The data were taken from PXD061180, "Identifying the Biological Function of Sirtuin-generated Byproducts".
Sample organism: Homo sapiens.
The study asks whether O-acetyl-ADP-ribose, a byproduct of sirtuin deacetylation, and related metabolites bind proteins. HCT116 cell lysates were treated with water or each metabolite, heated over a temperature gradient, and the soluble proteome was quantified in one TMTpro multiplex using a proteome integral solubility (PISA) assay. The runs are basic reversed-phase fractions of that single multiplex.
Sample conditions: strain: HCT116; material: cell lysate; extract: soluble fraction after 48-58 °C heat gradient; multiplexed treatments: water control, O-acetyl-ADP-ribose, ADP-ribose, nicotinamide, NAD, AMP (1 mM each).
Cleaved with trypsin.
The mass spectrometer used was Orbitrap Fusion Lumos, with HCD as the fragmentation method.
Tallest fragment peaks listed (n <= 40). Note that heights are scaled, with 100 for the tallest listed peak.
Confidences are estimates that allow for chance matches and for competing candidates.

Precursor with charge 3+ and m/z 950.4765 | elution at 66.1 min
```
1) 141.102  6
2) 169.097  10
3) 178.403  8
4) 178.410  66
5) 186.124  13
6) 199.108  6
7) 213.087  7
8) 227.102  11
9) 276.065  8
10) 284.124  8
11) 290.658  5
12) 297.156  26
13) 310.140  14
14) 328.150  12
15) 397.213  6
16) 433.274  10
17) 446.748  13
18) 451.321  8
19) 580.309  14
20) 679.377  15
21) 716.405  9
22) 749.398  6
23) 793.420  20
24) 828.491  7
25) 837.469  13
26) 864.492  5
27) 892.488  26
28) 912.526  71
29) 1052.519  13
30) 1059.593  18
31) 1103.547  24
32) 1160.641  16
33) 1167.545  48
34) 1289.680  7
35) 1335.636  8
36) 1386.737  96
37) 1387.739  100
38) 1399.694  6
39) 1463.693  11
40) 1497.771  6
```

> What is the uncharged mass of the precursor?
2848.408 Da, where the mass equals 3 times (m/z − 1.00728).

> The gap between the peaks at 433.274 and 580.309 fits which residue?
Peak-to-peak difference 147.035; matches methionine (M) with oxidation, residue mass 147.035.

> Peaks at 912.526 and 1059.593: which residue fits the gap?
Here the gap is 147.067, a match for phenylalanine (F) with its residue mass of 147.068.

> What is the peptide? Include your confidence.
* (+304.21)-QM(+15.99)VNVC(+57.02)DPAQPETFPVAQALASR	99%

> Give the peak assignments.
716.405,y7
912.526,y9
1059.593,y10
1160.641,y11
1289.680,y12
1386.737,y13
433.274,b1
580.309,b2
679.377,b3
793.420,b4
892.488,b5
1052.519,b6
1167.545,b7
1335.636,b9
1463.693,b10
1497.771,y14-17
828.491,b5-64
1103.547,b7-64
1399.694,b10-64
864.492,a5
141.102,int PA-28
169.097,int PA
199.108,int PE-28
213.087,int DP
227.102,int PE
276.065,int C(+57.02)D
284.124,int DPA
297.156,int PAQ
310.140,int PET-18
328.150,int PET
1387.739,y13+i

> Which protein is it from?
Alpha-mannosidase 2C1 (MAN2C1, Q9NTJ4), residues 218 to 240.

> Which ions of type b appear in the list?
b1, b2, b3, b4, b5, b6, b7, b9 and b10.

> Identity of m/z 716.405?
m/z 716.405 is labelled y7, which refers to the last 7 residues (AQALASR), charge 1+.

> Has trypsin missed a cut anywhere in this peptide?
No, none.